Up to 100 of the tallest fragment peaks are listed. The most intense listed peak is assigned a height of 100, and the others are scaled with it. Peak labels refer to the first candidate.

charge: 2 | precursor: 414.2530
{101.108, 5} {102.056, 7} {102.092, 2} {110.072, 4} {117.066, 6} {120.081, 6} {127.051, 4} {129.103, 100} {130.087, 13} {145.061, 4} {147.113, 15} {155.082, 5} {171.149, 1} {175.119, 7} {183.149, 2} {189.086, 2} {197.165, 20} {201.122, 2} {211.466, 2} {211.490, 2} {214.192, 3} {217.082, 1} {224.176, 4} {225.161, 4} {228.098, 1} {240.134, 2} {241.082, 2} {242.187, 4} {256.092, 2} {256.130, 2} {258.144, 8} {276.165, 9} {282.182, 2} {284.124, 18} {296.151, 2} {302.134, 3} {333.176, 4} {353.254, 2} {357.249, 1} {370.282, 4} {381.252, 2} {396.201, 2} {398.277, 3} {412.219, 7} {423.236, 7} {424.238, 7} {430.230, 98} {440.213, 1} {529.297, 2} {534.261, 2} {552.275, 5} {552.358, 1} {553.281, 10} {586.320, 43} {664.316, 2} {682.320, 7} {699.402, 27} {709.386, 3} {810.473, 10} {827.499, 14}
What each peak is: 147.113: y1 +K; 333.176: y3 +GE; 430.230: y4 +P; 529.297: y5 +V; 586.320: y6 +G; 699.402: y7 +I; 242.187: b2 +KI; 398.277: b4 +GV; 552.358: b6 +PG; 129.103: y1-H2O; 130.087: y1-NH3; 258.144: y2-H2O; 412.219: y4-H2O; 224.176: b2-H2O; 225.161: b2-NH3; 282.182: b3-NH3; 381.252: b4-NH3; 101.108: a1; 214.192: a2; 370.282: a4; 827.499: precursor; 155.082: internal-PG; 284.124: internal-PGE; 102.056: imm E
Best candidate: KIGVPGEK
ID confidence: high, 99%
PTMs: none; Error: +0.2 ppm; Matched intensity: 72%; Protein: Thioredoxin reductase (trxB, P80880); Species: Bacillus subtilis; Precursor neutral mass: 826.491 Da; Order not shown by the fragments: none

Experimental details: Sample: Bacillus subtilis subsp. subtilis str. 168. Sample details: strain: 168. Protease used: trypsin. These spectra were measured on Q Exactive.